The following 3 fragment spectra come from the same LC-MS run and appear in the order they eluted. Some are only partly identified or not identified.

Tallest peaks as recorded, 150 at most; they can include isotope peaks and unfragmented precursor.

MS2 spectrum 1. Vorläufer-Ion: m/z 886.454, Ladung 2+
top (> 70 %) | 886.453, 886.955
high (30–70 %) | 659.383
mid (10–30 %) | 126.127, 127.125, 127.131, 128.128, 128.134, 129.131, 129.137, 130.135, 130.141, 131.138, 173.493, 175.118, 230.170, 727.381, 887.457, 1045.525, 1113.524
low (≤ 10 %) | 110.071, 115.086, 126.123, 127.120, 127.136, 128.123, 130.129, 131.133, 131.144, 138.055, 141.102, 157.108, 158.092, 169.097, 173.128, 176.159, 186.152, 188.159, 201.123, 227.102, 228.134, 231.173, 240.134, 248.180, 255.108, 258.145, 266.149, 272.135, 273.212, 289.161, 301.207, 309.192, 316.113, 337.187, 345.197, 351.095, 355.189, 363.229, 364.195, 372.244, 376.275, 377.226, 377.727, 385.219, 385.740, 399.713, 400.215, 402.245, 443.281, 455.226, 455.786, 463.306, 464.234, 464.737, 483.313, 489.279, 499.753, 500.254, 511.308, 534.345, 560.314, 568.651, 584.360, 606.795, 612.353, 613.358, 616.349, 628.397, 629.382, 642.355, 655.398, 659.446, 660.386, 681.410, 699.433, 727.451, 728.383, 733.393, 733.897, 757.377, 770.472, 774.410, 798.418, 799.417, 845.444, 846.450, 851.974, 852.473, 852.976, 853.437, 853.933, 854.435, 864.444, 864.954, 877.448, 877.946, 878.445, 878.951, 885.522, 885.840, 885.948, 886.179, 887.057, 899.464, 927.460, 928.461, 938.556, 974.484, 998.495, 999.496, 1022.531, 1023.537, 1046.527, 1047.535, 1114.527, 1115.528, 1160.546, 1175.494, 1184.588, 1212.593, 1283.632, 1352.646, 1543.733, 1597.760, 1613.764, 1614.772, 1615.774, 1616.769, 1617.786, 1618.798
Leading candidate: [TMT6plex]-EEAPVQDDVLANSR, doubtful
Peaks accounted for: 126.123 [reporter ion], 126.127 [reporter ion], 127.120 [reporter ion], 127.125 [reporter ion], 127.131 [reporter ion], 127.136 [reporter ion], 128.123 [reporter ion], 128.128 [reporter ion], 128.134 [reporter ion], 129.131 [reporter ion], 129.137 [reporter ion], 130.129 [reporter ion], 130.135 [reporter ion], 130.141 [reporter ion], 131.133 [reporter ion], 131.138 [reporter ion], 131.144 [reporter ion], 157.108 [y1-H2O], 158.092 [y1-NH3], 175.118 [y1], 230.170 [whole tag], 231.173 [whole tag isotope], 560.314 [y5], 642.355 [y6-NH3], 659.383 [y6], 660.386 [y6 isotope], 757.377 [y7-NH3], 774.410 [y7], 877.448 [p-H2O++], 877.946 [p-NH3++], 878.445 [p-NH3++ isotope], 878.951 [p-NH3++ 2nd isotope], 886.453 [p++], 886.955 [p++ isotope], 887.457 [p++ 2nd isotope], 998.495 [b7], 999.496 [b7 isotope], 1113.524 [b8], 1114.527 [b8 isotope], 1115.528 [b8 2nd isotope], 1212.593 [b9]

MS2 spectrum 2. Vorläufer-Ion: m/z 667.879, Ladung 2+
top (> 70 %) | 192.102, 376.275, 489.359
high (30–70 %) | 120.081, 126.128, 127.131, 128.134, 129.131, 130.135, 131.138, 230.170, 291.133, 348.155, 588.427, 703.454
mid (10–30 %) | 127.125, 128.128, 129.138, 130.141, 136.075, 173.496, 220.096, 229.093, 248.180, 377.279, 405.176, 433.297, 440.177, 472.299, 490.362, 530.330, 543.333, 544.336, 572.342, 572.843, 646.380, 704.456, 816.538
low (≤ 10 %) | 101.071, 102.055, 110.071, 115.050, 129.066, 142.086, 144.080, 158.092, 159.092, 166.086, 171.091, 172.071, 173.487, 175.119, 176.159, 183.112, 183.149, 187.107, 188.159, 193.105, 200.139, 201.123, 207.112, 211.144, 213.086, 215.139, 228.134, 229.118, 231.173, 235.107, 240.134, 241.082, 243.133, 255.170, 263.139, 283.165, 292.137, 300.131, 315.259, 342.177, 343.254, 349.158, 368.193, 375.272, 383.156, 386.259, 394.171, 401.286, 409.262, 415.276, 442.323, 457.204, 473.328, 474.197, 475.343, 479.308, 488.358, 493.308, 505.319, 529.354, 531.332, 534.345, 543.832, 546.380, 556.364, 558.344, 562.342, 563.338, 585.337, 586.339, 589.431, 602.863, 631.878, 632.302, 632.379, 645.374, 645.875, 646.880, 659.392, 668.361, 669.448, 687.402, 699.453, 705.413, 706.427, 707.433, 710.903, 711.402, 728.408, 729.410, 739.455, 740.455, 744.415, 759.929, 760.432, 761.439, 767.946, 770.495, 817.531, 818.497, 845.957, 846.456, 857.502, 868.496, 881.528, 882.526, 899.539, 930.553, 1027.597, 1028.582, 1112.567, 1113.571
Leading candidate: no confident match

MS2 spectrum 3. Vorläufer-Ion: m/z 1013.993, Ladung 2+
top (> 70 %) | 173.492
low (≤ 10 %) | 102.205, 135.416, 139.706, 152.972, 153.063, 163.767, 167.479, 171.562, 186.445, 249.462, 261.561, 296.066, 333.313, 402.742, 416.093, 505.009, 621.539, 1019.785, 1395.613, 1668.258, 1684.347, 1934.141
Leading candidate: no confident match

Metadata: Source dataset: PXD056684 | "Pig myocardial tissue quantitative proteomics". Source organism: Sus scrofa domesticus. The study asks how low cumulative doses of doxorubicin affect the myocardium of pigs with pre-existing left ventricular pressure overload from aortic banding. Sixteen pigs were split into control, doxorubicin, banding and banding plus doxorubicin groups, and the heart tissue was analysed by TMT10plex quantitative proteomics, with groups mixed within each multiplex run. Myocardial proteins were digested with trypsin on 30K filters and labelled with TMT10plex. Peptides were separated on a 50 cm C18 nano-column with a 300 min gradient and analysed on an Orbitrap Fusion by DDA with HCD fragmentation. Conditions of this sample: strain: Large White; material: myocardial tissue. Digestion was done with trypsin. The instrument in this experiment was Orbitrap Fusion; ions were fragmented by HCD.